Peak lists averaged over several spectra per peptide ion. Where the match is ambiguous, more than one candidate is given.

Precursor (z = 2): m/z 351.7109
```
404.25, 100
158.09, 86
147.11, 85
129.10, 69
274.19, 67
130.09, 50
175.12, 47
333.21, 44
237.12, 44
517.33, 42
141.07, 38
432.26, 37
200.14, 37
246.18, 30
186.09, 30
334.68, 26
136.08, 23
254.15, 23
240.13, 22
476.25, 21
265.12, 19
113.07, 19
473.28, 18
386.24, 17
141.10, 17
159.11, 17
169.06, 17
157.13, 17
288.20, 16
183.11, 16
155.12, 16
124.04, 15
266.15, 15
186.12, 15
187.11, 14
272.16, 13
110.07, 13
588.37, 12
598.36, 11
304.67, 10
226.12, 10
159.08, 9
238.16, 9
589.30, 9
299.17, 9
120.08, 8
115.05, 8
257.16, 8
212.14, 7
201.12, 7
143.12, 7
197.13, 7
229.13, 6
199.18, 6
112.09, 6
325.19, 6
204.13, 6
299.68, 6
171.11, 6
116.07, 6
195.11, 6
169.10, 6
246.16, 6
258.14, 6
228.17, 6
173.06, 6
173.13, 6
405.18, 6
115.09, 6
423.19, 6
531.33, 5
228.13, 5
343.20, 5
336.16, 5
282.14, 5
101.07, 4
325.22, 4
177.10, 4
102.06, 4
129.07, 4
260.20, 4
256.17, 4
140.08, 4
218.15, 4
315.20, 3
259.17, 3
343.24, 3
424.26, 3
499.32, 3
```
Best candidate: NAIASVK 99%
Mods: none
Matched intensity: 45%
Backbone bonds with an ion: 6 of 6
From protein: L-serine dehydratase 1 (sdaA, P16095)
Position in protein: 396-402
Species: Escherichia coli
Residues the ladder does not order: none
Ions assigned: 147.11 is y1, 246.18 is y2, 333.21 is y3, 404.25 is y4, 517.33 is y5, 259.17 is y5^2, 588.37 is y6, 186.09 is b2, 299.17 is b3, 129.10 is y1-18, 130.09 is y1-17, 228.17 is y2-18, 315.20 is y3-18, 386.24 is y4-18, 499.32 is y5-18, 169.06 is b2-17, 282.14 is b3-17, 158.09 is a2, 343.20 is parent-17^2, 240.13 is int. ASV-18, 254.15 is int. IAS-18, 256.17 is int. AIA, 258.14 is int. ASV, 272.16 is int. IAS

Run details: Material from Escherichia coli was analysed. Fragmented by HCD.